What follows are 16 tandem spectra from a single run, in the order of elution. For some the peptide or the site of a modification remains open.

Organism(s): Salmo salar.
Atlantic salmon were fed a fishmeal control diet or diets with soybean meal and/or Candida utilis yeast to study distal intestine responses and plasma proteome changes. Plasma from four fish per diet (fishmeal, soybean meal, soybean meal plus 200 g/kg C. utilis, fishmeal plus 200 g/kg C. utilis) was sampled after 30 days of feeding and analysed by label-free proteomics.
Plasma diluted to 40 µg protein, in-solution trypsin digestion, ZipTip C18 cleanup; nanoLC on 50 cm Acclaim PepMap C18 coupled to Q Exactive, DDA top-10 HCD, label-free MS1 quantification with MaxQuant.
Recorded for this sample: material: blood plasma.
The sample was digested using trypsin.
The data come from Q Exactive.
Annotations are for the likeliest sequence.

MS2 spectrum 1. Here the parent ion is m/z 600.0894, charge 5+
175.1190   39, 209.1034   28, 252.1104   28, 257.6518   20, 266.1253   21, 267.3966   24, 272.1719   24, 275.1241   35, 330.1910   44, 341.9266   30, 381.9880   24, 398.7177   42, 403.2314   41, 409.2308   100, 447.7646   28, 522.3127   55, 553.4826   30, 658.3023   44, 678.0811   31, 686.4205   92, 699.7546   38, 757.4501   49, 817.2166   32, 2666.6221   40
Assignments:
y1: 175.12
y2: 272.17
y5++: 330.19
y6++: 398.72
y3: 409.23
y4: 522.31
Proposed peptide: VGEHNMQVKEGTEHDHAVAEHHIHPR selected as M+2
Assignment confidence: low, 55%
Measured neutral mass: 2995.411 Da (M+2 peak)

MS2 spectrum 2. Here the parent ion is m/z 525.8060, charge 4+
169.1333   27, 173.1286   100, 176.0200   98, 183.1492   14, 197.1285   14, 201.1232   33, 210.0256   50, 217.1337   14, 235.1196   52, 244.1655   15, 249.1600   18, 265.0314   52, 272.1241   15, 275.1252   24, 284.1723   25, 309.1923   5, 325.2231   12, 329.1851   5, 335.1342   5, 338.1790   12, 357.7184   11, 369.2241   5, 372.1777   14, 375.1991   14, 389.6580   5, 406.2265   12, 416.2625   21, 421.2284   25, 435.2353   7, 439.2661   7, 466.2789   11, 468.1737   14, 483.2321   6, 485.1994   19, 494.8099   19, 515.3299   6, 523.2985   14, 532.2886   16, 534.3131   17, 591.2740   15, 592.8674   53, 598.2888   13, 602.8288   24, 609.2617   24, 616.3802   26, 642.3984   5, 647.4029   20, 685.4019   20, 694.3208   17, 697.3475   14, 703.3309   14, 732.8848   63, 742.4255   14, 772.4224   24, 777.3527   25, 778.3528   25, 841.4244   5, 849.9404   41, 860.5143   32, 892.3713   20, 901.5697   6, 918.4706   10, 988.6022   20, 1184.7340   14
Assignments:
a2: 173.13
b2: 201.12
y2: 284.17
internal-PVK: 325.22
b3: 329.19
y3: 421.23
internal-PVKN: 439.27
y8++: 494.81
y4: 534.31
y10++: 592.87
y11++: 642.40
y5: 647.40
b7: 703.33
y7: 860.51
y8: 988.60
y10: 1184.73
Proposed peptide: TVQGTTDIVPVKNVIIHHK selected as M+1
Assignment confidence: high, 99%
Mods: none | Matched intensity: 29% | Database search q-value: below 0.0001 | Protein match: LOW QUALITY PROTEIN: complement factor I (cfi, A0ABM3EF61) | Protein positions: 505-523 | Species: Salmo salar | Measured neutral mass: 2099.195 Da (M+1 peak)

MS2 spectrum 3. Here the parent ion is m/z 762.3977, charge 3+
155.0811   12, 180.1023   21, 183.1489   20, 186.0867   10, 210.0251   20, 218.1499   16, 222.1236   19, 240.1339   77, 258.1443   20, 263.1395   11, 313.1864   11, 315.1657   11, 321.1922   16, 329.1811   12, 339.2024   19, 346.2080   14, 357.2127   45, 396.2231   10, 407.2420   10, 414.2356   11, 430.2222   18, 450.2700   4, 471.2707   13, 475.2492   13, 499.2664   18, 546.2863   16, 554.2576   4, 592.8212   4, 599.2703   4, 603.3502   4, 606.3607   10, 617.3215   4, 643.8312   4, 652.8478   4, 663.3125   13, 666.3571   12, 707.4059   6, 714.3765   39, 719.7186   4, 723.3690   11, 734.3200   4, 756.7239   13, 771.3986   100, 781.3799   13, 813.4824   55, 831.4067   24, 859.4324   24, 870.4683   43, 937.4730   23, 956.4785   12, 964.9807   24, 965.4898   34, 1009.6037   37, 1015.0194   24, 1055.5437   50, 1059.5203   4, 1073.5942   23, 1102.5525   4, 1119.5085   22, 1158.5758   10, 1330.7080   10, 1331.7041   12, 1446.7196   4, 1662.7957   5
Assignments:
internal-GP: 155.08
internal-GQ: 186.09
y2: 218.15
b2-H2O: 240.13
b2: 258.14
y3-NH3: 329.18
b3-H2O: 339.20
y3: 346.21
b3: 357.21
b4-H2O: 396.22
b4: 414.24
y4: 475.25
y5: 546.29
b6-H2O: 606.36
y6: 617.32
b7-H2O: 707.41
y7: 714.38
y14++: 723.37
parent-NH3+++: 756.72
y8: 771.40
y16++: 831.41
y9: 870.47
y19-NH3++: 956.48
y19++: 964.98
y19++ isotope: 965.49
y11: 1055.54
b10: 1102.55
y13: 1330.71
y13 isotope: 1331.70
Proposed peptide: EKVGPLTN(deam)DFKGQVGPAAEQAK
Assignment confidence: fairly high, 95%
Mods: deamidation on N8 | Matched intensity: 58% | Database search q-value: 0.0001 | Protein match: Apolipoprotein A-I (APOA1, B5XBH3) | Protein positions: 225-246 | Species: Salmo salar | Measured neutral mass: 2284.171 Da

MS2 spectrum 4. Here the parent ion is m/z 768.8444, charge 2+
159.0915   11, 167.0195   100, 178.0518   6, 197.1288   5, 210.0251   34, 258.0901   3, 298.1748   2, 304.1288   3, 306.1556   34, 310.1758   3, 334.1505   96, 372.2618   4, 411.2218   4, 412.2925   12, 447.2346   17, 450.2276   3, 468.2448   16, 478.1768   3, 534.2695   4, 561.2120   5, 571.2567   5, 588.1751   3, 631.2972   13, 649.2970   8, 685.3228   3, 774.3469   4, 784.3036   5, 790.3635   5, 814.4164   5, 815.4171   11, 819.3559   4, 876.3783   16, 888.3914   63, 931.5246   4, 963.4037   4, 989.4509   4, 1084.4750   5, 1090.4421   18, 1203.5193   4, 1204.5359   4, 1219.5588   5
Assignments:
internal-PC(cam): 258.09
a3: 306.16
y2: 310.18
b3: 334.15
y3: 411.22
b4: 447.23
y4-H2O: 450.23
y4: 468.24
internal-PC(cam)YG: 478.18
b5: 534.27
y5: 631.30
b6: 649.30
y7: 888.39
y9: 1090.44
y10: 1203.52
Proposed peptide: VN(-nh3)HISDPC(cam)YGTYK
Assignment confidence: medium, 70%
Measured neutral mass: 1535.674 Da

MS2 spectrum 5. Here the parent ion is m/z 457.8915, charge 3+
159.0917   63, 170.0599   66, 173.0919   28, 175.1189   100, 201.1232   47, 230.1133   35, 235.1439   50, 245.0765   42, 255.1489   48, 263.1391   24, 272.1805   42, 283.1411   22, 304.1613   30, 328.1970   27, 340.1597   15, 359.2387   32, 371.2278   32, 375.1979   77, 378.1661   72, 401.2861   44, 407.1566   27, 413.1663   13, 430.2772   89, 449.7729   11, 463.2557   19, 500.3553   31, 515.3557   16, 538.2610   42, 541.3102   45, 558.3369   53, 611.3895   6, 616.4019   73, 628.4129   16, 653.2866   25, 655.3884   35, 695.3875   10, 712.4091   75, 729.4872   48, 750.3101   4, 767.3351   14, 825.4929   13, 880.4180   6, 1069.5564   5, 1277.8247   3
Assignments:
y1: 175.12
a2: 235.14
b2: 263.14
y2: 304.16
y3: 375.20
b3: 378.17
y4: 538.26
y5: 653.29
y6-NH3: 750.31
y6: 767.34
y7: 880.42
Proposed peptide: YVDILNDYAER selected as M+1
Assignment confidence: high, 99%
Mods: none | Matched intensity: 28% | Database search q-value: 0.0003 | Protein match: Complement C5 isoform X1 (c5, A0A1S3PRG9) | Protein positions: 1676-1686 | Species: Salmo salar | Measured neutral mass: 1370.653 Da (M+1 peak)

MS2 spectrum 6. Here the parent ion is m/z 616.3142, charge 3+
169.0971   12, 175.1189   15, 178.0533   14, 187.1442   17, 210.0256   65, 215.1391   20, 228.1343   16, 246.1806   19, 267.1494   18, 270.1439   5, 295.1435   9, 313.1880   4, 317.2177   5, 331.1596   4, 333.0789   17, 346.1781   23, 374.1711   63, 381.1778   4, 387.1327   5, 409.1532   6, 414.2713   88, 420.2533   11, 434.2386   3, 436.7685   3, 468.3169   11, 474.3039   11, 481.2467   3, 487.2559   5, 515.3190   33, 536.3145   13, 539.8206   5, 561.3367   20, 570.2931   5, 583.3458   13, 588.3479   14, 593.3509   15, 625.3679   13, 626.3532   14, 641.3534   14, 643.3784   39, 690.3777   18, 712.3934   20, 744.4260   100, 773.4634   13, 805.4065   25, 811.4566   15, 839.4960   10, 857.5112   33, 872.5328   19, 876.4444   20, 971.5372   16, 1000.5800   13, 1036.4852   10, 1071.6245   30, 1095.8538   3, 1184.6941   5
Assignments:
y1: 175.12
b4: 468.32
y4: 474.30
y5: 561.34
b5: 583.35
y6: 690.38
b6: 712.39
y7: 805.41
b7: 811.46
y8: 876.44
Proposed peptide: (+26)-KTLVDEVC(cam)ADESVLSR
Assignment confidence: medium, 65%
Measured neutral mass: 1845.921 Da

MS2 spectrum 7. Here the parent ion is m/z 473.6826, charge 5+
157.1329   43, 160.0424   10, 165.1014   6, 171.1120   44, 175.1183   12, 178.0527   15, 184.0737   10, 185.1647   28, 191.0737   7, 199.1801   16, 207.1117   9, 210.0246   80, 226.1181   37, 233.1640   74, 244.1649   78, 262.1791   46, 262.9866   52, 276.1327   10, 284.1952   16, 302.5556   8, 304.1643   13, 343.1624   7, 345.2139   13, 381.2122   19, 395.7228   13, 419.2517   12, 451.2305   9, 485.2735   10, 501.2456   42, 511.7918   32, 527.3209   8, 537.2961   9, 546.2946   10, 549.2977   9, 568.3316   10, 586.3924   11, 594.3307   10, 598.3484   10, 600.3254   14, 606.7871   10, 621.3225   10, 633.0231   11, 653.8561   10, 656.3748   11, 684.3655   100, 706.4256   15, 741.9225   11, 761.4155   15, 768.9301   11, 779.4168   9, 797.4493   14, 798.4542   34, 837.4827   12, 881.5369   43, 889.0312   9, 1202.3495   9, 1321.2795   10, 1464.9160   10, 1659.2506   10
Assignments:
b2: 171.11
y2: 244.16
b3: 284.20
y3: 345.21
y7++: 419.25
y9++: 511.79
y10++: 568.33
y5: 586.39
y18+++: 656.37
y13++: 741.92
y14-NH3++: 768.93
y7: 837.48
b9: 881.54
Proposed peptide: VALLAVDKAIYALNAHNKLTPK selected as M+1
Assignment confidence: fairly high, 90%
Mods: none | Matched intensity: 25% | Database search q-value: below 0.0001 | Protein match: Complement C4 (LOC106573398, A0ABM3EVL7) | Protein positions: 581-602 | Species: Salmo salar | Measured neutral mass: 2363.377 Da (M+1 peak)

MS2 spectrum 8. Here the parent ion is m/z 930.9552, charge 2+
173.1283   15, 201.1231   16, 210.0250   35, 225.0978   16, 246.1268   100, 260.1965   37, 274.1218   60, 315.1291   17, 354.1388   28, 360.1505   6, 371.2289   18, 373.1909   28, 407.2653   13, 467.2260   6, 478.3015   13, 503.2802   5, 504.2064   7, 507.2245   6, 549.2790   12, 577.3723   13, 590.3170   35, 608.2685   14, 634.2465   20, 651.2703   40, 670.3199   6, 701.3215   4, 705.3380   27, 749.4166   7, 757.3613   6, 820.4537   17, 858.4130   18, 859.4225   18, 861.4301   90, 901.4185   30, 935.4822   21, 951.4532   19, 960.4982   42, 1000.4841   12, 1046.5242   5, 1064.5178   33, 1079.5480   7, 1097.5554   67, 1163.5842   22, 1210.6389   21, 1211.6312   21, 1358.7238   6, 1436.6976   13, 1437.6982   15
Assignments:
y2: 260.20
b3-H2O: 315.13
internal-STGN: 360.15
y3-H2O: 371.23
y4: 503.28
b5: 504.21
y10++: 549.28
y5: 590.32
b6-NH3: 634.25
b6: 651.27
y6: 705.34
y8: 861.43
b8: 901.42
y9: 960.50
b9: 1000.48
y10-H2O: 1079.55
y10: 1097.56
y11: 1210.64
Proposed peptide: (carb)-TSTGNFLHVGVDSNELK
Assignment confidence: fairly high, 90%
Mods: carbamylation on the N-terminus | Matched intensity: 45% | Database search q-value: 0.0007 | Measured neutral mass: 1859.896 Da

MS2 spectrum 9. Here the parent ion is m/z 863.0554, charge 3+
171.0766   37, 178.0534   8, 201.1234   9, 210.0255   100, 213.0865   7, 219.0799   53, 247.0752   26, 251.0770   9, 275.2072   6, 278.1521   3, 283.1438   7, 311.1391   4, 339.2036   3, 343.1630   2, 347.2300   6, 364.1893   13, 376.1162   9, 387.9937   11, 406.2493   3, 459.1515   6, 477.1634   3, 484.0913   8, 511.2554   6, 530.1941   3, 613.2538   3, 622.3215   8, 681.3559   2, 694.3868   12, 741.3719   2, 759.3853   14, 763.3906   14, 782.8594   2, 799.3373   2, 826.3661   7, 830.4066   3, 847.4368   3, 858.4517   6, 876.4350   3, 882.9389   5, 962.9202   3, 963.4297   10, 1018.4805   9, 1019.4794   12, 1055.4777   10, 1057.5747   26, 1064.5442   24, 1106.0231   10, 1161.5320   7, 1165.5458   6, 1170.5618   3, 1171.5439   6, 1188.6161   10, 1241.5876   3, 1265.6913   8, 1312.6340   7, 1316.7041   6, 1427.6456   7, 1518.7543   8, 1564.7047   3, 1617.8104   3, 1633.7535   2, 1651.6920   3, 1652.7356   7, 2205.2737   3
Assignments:
a2: 219.08
b2: 247.08
y2: 275.21
b3: 376.12
y3: 406.25
b4-H2O: 459.15
b4: 477.16
b5-H2O: 530.19
y5: 622.32
y6-H2O: 741.37
y6: 759.39
y12++: 782.86
y13++: 826.37
y7: 858.45
y15++: 962.92
y15++ isotope: 963.43
y8: 1018.48
y16++: 1019.48
y19-NH3++: 1161.53
y9: 1165.55
y10: 1312.63
y11: 1427.65
y12: 1564.70
y13-H2O: 1633.75
Proposed peptide: DMETALC(cam)LSHDFFC(cam)VHSEMKK selected as M+2
Assignment confidence: high, 99%
Mods: carbamidomethylation on C7 and carbamidomethylation on C14 | Matched intensity: 34% | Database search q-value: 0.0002 | Measured neutral mass: 2586.144 Da (M+2 peak)

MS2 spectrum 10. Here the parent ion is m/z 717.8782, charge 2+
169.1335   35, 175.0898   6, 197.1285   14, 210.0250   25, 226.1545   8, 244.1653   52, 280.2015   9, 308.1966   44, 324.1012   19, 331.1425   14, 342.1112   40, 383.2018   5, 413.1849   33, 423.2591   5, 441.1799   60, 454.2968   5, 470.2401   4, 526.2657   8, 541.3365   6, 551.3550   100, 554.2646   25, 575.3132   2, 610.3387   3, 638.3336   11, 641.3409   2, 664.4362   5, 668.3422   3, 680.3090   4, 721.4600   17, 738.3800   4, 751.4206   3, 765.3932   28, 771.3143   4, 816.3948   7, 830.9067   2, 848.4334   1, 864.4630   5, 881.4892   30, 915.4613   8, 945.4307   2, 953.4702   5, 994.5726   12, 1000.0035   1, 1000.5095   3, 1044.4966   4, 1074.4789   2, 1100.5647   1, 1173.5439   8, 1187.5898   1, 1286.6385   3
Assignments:
internal-PV-CO: 169.13
internal-PV: 197.13
y2-H2O: 226.15
y2: 244.17
internal-LPP: 308.20
b3-H2O: 324.10
internal-IC(cam)G: 331.14
b3: 342.11
a4: 413.18
b4: 441.18
y4: 454.30
internal-PVIC(cam): 470.24
a5: 526.27
y5: 551.36
b5: 554.26
y6: 664.44
y7: 721.46
b7: 771.31
y8-NH3: 864.46
y8: 881.49
y9: 994.57
Proposed peptide: C(pyrocam)TPVIC(cam)GLPPIPK
Assignment confidence: medium, 70%
Measured neutral mass: 1433.742 Da

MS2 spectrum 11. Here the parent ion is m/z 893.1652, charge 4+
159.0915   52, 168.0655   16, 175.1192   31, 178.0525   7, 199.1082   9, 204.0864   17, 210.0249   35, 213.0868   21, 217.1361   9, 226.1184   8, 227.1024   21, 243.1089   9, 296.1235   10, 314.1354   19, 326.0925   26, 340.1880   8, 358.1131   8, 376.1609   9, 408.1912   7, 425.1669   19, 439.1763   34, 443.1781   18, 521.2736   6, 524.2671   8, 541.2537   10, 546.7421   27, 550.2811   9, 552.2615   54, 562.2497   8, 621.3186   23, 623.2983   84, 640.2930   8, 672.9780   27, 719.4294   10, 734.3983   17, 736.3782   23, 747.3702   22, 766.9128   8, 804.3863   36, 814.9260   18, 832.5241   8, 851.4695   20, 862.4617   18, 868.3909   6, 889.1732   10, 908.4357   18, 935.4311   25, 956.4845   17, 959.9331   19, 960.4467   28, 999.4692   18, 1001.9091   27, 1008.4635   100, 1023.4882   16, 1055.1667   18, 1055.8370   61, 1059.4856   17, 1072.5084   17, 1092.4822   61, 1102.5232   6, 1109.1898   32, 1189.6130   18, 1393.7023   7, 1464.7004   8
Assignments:
internal-PDT-H2O: 296.12
internal-PDT: 314.14
b2: 326.09
internal-PEL: 340.19
y3: 408.19
b3: 439.18
internal-PDTE: 443.18
y4: 521.27
a4: 524.27
b4: 552.26
b5: 623.30
y17+++: 640.29
b6: 736.38
y6: 747.37
y7: 804.39
y8: 935.43
y17++: 959.93
y18-H2O++: 999.47
y18++: 1008.46
b9-NH3: 1059.49
Proposed peptide: (fo)-HC(cam)ILAIQPDTEFTPPELDASSFHMGPELC(cam)TK
Assignment confidence: low, 40%
Measured neutral mass: 3568.632 Da

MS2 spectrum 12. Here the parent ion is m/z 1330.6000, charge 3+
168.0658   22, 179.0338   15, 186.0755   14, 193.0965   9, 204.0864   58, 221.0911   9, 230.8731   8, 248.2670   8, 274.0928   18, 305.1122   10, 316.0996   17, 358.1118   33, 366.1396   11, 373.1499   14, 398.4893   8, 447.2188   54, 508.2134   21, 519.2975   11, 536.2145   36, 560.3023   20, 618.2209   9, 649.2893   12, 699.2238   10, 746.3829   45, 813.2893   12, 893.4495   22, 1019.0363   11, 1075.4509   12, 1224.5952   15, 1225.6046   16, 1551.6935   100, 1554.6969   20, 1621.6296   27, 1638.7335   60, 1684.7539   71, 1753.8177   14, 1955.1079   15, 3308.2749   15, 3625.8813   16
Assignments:
y4: 447.22
y5: 560.30
y6: 746.38
y7: 893.45
y10: 1224.60
y10 isotope: 1225.60
y13: 1551.69
y14: 1638.73
Proposed peptide: DGSVDFN(deam)KDWVQYKEGFGYLSPDDTTEFWLGNEK selected as M+2
Assignment confidence: very low, 25%
Next best: DGSVDFNKDWVQYKEGFGYLSPDDTTEFWLGNEK selected as M+3 (very low, 25%); DGSVDFNKDWVQ(deam)YKEGFGYLSPDDTTEFWLGNEK selected as M+2 (very low, 5%)
Measured neutral mass: 3988.778 Da (M+2 peak)

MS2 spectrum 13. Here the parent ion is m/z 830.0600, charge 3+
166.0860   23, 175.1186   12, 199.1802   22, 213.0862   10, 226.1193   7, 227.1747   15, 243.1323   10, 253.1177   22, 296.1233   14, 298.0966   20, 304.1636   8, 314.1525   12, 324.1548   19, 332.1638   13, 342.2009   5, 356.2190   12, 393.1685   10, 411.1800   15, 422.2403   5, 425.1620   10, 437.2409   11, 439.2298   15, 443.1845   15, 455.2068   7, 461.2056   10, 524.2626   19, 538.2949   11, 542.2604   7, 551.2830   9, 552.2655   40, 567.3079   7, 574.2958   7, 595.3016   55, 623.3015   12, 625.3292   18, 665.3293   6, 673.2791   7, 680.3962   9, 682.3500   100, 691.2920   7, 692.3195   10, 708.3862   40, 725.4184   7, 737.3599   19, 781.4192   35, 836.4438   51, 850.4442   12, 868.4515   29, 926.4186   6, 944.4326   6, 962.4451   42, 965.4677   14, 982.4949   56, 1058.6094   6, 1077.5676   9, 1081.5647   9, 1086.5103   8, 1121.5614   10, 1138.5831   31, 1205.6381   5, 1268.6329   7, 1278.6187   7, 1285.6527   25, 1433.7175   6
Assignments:
y1: 166.09
y2: 253.12
b2: 298.10
internal-PPE: 324.15
b3-H2O: 393.17
b3: 411.18
internal-PPEL: 437.24
b4: 524.26
internal-PPELD: 552.27
a5: 567.31
b5: 595.30
internal-PPELDA: 623.30
internal-PDTEFT: 691.29
b6: 708.39
b7: 836.44
y9-H2O: 944.43
y9: 962.45
b11: 1278.62
Proposed peptide: HC(cam)ILAIQPDTEFTPPELDASSF
Assignment confidence: fairly high, 90%
Mods: carbamidomethylation on C2 | Matched intensity: 37% | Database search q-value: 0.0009 | Measured neutral mass: 2487.158 Da

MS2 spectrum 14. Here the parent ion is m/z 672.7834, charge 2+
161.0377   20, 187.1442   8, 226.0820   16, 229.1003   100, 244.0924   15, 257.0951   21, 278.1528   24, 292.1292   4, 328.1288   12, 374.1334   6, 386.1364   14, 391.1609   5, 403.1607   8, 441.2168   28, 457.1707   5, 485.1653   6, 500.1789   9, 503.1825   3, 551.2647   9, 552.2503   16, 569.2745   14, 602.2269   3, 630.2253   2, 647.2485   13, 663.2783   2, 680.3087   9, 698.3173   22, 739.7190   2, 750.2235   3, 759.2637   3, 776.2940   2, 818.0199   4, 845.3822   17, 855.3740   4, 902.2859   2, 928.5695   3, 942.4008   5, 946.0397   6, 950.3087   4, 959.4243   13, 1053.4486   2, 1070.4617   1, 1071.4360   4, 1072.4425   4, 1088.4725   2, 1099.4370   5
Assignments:
internal-EN-H2O: 226.08
a2: 229.10
internal-EN: 244.09
b2: 257.10
y2: 278.15
internal-QY: 292.13
b3: 386.14
internal-ENF: 391.16
y3: 441.22
b4: 500.18
y4-H2O: 551.26
y4-NH3: 552.25
y4: 569.27
b5-NH3: 630.23
b5: 647.25
y5-H2O: 680.31
y5: 698.32
b6-NH3: 759.26
b6: 776.29
y6: 845.38
y7-NH3: 942.40
y7: 959.42
y8-H2O: 1070.46
y8-NH3: 1071.44
y8-NH3 isotope: 1072.44
y8: 1088.47
Proposed peptide: C(pyrocam)IENFEQYMK
Assignment confidence: medium, 75%
Measured neutral mass: 1343.552 Da

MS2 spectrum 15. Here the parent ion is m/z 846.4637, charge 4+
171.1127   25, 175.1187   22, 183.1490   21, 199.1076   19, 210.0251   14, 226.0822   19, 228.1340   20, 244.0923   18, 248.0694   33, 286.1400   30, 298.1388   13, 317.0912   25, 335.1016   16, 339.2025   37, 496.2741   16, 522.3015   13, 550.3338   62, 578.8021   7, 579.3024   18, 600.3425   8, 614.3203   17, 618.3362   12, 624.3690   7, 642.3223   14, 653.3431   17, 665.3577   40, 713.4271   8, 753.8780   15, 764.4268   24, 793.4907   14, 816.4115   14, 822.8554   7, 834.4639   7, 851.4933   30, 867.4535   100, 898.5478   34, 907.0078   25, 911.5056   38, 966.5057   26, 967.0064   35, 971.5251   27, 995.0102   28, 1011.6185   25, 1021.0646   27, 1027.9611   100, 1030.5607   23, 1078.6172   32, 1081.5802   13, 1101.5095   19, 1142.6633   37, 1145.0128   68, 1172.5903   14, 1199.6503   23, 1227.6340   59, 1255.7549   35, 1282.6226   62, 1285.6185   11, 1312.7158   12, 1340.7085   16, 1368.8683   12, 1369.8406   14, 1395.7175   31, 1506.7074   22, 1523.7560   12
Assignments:
internal-VEG: 286.14
b9++: 578.80
b9++ isotope: 579.30
y5: 600.34
b10++: 614.32
b5: 618.34
y6: 713.43
y8: 898.55
y17++: 907.01
y18++: 971.53
y9: 1011.62
y19++: 1021.06
y10: 1142.66
b10: 1227.63
y11: 1255.75
a11: 1312.72
b11: 1340.71
Proposed peptide: FTVNRPFFFAIVEGN(deam)SNAILMLGKIRNPTL selected as M+2
Assignment confidence: low, 45%
Next best: FTVNRPFFFAIVEGNSN(deam)AILMLGKIRNPTL selected as M+2 (low, 45%)
Protein match: Angiotensinogen (ANGT, B5X4A7) | Protein positions: 430-459 | Species: Salmo salar | Measured neutral mass: 3381.826 Da (M+2 peak)

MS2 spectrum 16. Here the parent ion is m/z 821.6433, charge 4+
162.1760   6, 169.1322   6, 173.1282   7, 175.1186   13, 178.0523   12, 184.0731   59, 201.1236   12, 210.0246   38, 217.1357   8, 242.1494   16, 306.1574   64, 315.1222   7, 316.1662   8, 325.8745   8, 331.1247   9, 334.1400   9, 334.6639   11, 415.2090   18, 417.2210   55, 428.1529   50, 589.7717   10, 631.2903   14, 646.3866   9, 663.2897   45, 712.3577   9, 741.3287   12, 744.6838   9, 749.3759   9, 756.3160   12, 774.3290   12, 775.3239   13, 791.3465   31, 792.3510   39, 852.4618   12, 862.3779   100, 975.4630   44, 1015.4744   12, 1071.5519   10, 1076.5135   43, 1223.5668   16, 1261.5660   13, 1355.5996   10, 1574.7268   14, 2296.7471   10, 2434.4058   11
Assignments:
internal-LS-CO: 173.13
y1: 175.12
internal-LS: 201.12
b3: 242.15
y2: 306.16
internal-MAL: 316.17
internal-SDQ: 331.12
y5: 663.29
y6-NH3: 774.33
y6: 791.35
y6 isotope: 792.35
y7: 862.38
y8: 975.46
b10: 1015.47
y9: 1076.51
y10: 1223.57
b12-H2O: 1261.57
y13: 1574.73
Proposed peptide: AAVSDQLDNTYTMALLSYTFTLAQNQDMR selected as M+2
Assignment confidence: fairly high, 90%
Mods: none | Matched intensity: 53% | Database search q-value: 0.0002 | Protein match: Alpha-2-macroglobulin isoform X1 (LOC106612540, A0ABM3FAX4) | Protein positions: 1167-1195 | Species: Salmo salar | Measured neutral mass: 3282.544 Da (M+2 peak)